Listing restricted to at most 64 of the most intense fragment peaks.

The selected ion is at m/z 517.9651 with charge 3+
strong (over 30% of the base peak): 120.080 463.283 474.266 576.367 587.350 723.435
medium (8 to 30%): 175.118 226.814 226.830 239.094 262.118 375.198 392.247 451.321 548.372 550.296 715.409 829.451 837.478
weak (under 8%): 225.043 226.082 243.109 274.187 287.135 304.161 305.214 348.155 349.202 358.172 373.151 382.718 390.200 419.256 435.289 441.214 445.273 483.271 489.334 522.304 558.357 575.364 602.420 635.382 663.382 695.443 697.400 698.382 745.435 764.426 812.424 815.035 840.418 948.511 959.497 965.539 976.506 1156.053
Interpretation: [TMTpro]-SALFNQIVAER (0.99)
Calculated monoisotopic mass: 1550.8741 Da; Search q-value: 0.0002; Residues the ladder does not order: none
Annotated peaks: immonium F 120.080; y1 175.118; NQ internal 243.109; FN internal 262.118; y2-NH3 287.135; y2 304.161; intact tag 305.214; y6-H2O++ 349.202; y3-NH3 358.172; y3 375.198; b1 392.247; a2 435.289; b2-H2O 445.273; b2 463.283; y4 474.266; a3 548.372; b3-H2O 558.357; b3 576.367; y5 587.350; a4 695.443; y6-H2O 697.400; y6-NH3 698.382; y6 715.409; b4 723.435; y7-NH3 812.424; y7 829.451; b5 837.478; b6-NH3 948.511; y8-NH3 959.497; b6 965.539

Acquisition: Digestion enzyme: trypsin. These spectra were measured on Orbitrap Fusion Lumos.